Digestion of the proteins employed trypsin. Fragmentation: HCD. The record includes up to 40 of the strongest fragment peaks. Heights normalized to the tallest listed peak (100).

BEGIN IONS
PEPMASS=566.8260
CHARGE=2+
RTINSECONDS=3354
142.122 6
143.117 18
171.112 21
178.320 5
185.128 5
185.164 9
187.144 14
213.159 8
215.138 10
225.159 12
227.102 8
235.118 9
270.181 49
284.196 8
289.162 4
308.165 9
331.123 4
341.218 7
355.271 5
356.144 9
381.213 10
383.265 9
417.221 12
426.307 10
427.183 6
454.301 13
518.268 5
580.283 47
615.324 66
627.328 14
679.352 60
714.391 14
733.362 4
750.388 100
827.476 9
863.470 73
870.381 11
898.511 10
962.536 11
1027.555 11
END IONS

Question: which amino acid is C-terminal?
Arginine, written R.

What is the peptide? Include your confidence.
GLVLAVYQNR - 0.99

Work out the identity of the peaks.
{"a2": 143.117, "b2": 171.112, "internal-LA": 185.128, "internal-LV-CO": 185.164, "internal-LV": 213.159, "b3": 270.181, "internal-VLA": 284.196, "y2": 289.162, "a4": 355.271, "b4": 383.265, "y3": 417.221, "a5": 426.307, "b5": 454.301, "y4": 580.283, "y5": 679.352, "y6-NH3": 733.362, "y6": 750.388, "y7": 863.470, "y8": 962.536}
Likely also present: ITDNPEEALVPHSFK [z=3] - b2 215.138, y3 381.213, y4 518.268, y5 615.324, y6 714.391, y7 827.476, b8 870.381, y8 898.511, y9 1027.555